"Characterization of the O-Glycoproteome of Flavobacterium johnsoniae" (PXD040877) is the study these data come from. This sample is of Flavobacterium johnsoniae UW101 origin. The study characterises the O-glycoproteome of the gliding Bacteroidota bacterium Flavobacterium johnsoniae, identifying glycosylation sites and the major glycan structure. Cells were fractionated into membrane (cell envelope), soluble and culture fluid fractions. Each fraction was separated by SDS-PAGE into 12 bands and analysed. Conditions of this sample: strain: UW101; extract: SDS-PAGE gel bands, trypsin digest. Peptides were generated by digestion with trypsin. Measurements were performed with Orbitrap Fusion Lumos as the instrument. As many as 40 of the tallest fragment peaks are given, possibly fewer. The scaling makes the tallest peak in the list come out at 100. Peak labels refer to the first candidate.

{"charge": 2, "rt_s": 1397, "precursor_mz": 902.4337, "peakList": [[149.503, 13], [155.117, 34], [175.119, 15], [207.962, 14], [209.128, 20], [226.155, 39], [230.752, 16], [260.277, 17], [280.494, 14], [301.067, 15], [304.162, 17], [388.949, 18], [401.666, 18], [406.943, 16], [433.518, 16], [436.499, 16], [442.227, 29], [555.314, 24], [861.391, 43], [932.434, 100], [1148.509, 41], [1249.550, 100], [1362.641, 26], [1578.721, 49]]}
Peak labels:
* 175.119 = y1
* 304.162 = y2
* 861.391 = y7
* 932.434 = y8
* 1148.509 = y10
* 1249.550 = y11
* 1362.641 = y12
* 1578.721 = y14
* 226.155 = b2
* 442.227 = b4
* 555.314 = b5
* 209.128 = b2-17
ID: (+26.02)-AKTDITTDAPETTEER
Assignment confidence: likely, 80%
Measured neutral mass: 1802.853 Da